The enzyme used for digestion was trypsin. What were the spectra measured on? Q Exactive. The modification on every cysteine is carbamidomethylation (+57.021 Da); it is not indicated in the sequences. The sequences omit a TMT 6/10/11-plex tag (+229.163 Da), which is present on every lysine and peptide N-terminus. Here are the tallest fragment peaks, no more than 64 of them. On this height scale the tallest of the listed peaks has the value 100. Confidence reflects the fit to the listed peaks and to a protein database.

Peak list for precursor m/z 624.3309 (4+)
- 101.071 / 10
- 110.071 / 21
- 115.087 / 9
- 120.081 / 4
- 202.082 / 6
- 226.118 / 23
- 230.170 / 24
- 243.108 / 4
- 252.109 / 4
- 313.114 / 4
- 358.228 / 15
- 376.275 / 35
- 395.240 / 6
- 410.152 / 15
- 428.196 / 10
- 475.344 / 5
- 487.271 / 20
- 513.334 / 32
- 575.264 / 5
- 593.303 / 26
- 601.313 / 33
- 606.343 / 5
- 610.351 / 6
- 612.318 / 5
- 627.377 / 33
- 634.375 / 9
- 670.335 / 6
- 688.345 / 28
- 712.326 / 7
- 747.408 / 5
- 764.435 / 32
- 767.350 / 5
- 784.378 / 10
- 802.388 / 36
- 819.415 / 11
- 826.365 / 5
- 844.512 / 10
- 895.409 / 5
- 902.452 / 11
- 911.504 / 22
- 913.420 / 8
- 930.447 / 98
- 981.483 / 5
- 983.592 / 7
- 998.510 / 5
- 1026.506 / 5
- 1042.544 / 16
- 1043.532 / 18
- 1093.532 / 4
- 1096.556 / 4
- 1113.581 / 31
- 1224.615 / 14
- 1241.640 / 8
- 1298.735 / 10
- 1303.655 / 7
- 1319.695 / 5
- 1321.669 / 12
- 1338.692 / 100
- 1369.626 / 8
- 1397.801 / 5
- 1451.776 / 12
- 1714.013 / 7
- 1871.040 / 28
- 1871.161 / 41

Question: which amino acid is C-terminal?
Lysine, written K.

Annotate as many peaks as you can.
101.071 -> imm Q; 110.071 -> imm H; 120.081 -> imm F; 202.082 -> internal-NS; 226.118 -> internal-PQ; 230.170 -> tag ion; 243.108 -> internal-NQ; 252.109 -> internal-HN; 358.228 -> b(1); 376.275 -> y(1); 428.196 -> internal-PQAM; 487.271 -> b(2); 513.334 -> y(2); 575.264 -> internal-PQAMF; 601.313 -> b(3); 610.351 -> y(3)-NH3; 627.377 -> y(3); 670.335 -> b(4)-H2O; 688.345 -> b(4); 712.326 -> internal-PQAMFH; 747.408 -> y(4)-NH3; 764.435 -> y(4); 784.378 -> b(5)-H2O; 802.388 -> b(5); 902.452 -> a(6); 911.504 -> y(5); 913.420 -> b(6)-NH3; 930.447 -> b(6); 1026.506 -> b(7)-NH3; 1042.544 -> y(6); 1043.532 -> b(7); 1096.556 -> y(7)-NH3; 1113.581 -> y(7); 1224.615 -> y(8)-NH3; 1241.640 -> y(8); 1321.669 -> y(9)-NH3; 1338.692 -> y(9); 1451.776 -> y(10)

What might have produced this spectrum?
#1 QENSNQIIPQAMFHNHK [high, 99%]

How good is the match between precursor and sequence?
Error in ppm: -0.3 (calculated m/z 624.3311).

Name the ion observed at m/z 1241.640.
The identity of the m/z 1241.640 peak is y(8): the last 8 residues (QAMFHNHK), charge 1+.

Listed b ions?
b1, b2, b3, b4, b5, b6 and b7.